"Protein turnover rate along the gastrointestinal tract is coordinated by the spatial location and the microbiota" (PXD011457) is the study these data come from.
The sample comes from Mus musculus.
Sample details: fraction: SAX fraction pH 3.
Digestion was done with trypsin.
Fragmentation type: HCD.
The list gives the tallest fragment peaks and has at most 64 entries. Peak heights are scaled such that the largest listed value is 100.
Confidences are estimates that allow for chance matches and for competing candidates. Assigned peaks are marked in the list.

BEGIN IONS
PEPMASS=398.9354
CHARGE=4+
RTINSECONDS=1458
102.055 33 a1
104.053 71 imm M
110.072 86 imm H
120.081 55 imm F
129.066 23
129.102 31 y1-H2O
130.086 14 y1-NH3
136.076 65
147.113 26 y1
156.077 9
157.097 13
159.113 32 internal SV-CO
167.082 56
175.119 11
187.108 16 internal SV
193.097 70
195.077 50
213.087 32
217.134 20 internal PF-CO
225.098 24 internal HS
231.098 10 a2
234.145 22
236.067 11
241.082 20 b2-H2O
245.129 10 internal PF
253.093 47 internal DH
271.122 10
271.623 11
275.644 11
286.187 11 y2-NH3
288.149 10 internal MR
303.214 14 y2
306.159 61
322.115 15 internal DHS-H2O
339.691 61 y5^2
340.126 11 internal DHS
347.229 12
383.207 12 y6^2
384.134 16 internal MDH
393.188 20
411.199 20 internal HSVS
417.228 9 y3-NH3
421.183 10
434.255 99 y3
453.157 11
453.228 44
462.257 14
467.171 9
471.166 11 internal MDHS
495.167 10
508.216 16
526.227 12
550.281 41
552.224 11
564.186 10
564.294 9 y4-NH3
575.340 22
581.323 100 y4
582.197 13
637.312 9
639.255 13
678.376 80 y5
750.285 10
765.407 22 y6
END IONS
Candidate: EEMDHSVSPFMRK - 0.99
Modified residues: none; Formula: C67H105N19O22S2; Precursor error: +0.1 ppm; Intensity explained: 57%; Bond coverage: 6 of 12; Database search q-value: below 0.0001; Taxon: Mus musculus; Measured neutral mass: 1591.712 Da; Order not shown by the fragments: E1-V7